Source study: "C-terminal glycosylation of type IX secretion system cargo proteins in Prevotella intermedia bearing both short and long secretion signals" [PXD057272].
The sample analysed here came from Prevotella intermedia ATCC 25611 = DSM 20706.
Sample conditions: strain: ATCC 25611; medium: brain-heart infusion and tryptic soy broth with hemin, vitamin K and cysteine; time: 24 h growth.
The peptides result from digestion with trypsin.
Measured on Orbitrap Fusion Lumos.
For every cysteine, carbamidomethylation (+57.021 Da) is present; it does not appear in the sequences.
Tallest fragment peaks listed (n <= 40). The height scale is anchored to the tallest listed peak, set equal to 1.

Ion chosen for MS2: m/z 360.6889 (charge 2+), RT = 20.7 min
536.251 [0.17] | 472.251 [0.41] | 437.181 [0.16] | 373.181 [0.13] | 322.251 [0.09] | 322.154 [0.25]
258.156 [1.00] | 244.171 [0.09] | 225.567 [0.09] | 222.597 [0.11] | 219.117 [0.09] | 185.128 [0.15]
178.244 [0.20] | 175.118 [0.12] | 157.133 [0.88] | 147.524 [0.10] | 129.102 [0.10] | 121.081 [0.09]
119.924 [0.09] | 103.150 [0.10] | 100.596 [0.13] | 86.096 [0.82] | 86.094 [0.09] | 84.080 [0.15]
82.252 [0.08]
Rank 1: ALTGACK, tentative, 60%
Labelled peaks:
536.251 [0.17] y5 | 472.251 [0.41] ? | 437.181 [0.16] ? | 373.181 [0.13] ? | 322.251 [0.09] ? | 322.154 [0.25] ?
258.156 [1.00] ? | 244.171 [0.09] ? | 225.567 [0.09] ? | 222.597 [0.11] ? | 219.117 [0.09] ? | 185.128 [0.15] b2
178.244 [0.20] ? | 175.118 [0.12] ? | 157.133 [0.88] a2 | 147.524 [0.10] ? | 129.102 [0.10] y1-H2O | 121.081 [0.09] ?
119.924 [0.09] ? | 103.150 [0.10] ? | 100.596 [0.13] ? | 86.096 [0.82] imm(L/I) | 86.094 [0.09] ? | 84.080 [0.15] imm(K-NH3)
82.252 [0.08] ?